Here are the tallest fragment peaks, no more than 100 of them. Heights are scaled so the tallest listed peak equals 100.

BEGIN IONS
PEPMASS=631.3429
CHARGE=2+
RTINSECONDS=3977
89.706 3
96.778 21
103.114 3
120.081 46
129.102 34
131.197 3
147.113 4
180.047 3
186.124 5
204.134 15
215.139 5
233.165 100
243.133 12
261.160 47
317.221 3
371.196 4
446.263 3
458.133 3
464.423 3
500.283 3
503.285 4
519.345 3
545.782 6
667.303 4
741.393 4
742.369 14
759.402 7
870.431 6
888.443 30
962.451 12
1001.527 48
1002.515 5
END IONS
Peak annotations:
- y1, 147.11
- y2, 204.13
- y3, 317.22
- y4, 446.26
- y7, 759.40
- y8, 888.44
- y9, 1001.53
- b2, 261.16
- b4, 503.29
- y1-H2O, 129.10
- y2-H2O, 186.12
- y7-H2O, 741.39
- y7-NH3, 742.37
- y7-H2O++, 371.20
- y8-H2O, 870.43
- a2, 233.17
- IE-CO internal, 215.14
- IE internal, 243.13
- imm F, 120.08
Top candidate: FIIEQGQEIGK
Match confidence: very high
Alternative assignments: n/a
Molecular formula: C57H92N14O18; Calculated mass: 1260.6714 Da; From protein: Uncharacterized isomerase YfhB (yfhB, O31570); Taxon: Bacillus subtilis

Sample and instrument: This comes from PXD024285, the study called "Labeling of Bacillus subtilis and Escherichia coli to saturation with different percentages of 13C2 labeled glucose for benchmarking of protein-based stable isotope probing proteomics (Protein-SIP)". The study's record names Escherichia coli and Bacillus subtilis subsp. subtilis 6051-HGW. Recorded for this sample: strain: ATCC 6051; material: cells; medium: Bacillus minimal medium with glucose; treatment: glucose-2-13C labeling; dose: 0% 13C2 glucose (natural abundance). The protein sample was treated with trypsin for digestion. For these measurements the instrument was Q Exactive Plus and fragmentation was done by HCD.